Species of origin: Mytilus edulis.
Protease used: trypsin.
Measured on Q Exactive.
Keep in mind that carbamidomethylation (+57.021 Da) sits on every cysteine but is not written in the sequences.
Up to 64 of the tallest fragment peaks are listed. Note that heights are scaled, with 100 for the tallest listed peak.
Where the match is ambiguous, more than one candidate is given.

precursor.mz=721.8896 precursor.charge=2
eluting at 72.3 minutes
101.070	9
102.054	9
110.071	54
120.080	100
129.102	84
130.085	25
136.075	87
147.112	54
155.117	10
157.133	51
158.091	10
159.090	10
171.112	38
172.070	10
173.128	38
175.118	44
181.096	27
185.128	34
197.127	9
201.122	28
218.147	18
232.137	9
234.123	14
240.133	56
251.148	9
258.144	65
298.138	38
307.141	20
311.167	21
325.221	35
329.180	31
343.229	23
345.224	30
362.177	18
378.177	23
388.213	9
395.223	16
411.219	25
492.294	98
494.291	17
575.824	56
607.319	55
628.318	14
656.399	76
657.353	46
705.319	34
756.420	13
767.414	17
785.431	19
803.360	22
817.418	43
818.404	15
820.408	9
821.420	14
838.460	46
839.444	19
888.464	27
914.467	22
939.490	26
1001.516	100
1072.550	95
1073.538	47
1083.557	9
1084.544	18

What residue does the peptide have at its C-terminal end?
K = lysine.

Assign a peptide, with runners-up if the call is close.
LGSIASEEPAEIVK - confident

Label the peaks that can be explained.
102.054: Imm-E
129.102: y1-H2O
130.085: y1-NH3
147.112: y1
171.112: b2
240.133: b3-H2O
258.144: b3
298.138: int(EPA)
329.180: int(GSIA)
628.318: y12-NH3(2+)
656.399: y6
785.431: y7
914.467: y8
1001.516: y9
1072.550: y10

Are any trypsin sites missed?
No.

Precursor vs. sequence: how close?
Against the calculated m/z of 721.8905, the error is -1.2 ppm.

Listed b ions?
b2 and b3.